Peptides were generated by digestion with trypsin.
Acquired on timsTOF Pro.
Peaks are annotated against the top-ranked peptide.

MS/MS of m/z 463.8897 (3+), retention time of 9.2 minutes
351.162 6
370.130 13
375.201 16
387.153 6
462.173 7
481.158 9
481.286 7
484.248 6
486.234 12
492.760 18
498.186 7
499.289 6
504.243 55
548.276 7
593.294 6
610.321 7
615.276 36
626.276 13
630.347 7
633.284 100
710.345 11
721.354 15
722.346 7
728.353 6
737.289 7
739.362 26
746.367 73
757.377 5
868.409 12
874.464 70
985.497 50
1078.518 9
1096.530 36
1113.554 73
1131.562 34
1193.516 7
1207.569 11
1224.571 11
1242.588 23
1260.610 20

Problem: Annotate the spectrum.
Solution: 375.201 y3 | 504.243 y4 | 633.284 y5 | 746.367 y6 | 874.464 y7 | 1131.562 y9 | 1260.610 y10 | 757.377 b6 | 486.234 y4-H2O | 615.276 y5-H2O | 728.353 y6-H2O | 985.497 y8-NH3 | 492.760 y8-H2O^2+ | 1113.554 y9-H2O | 1242.588 y10-H2O | 370.130 b3-H2O | 498.186 b4-H2O | 626.276 b5-H2O | 739.362 b6-H2O | 868.409 b7-H2O | 387.153 int(EEQ) | 499.289 int(EQKL)

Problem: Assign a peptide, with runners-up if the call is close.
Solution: EEEQKLEEEAR 99%

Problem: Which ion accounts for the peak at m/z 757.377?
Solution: m/z 757.377 is identified as b6, representing the first 6 residues (EEEQKL), charge 1+.

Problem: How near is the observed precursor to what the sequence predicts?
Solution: Calculated m/z: 463.8879; error: +3.8 ppm.

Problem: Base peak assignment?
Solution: m/z 633.284 is y5: the last 5 residues (EEEAR), charge 1+.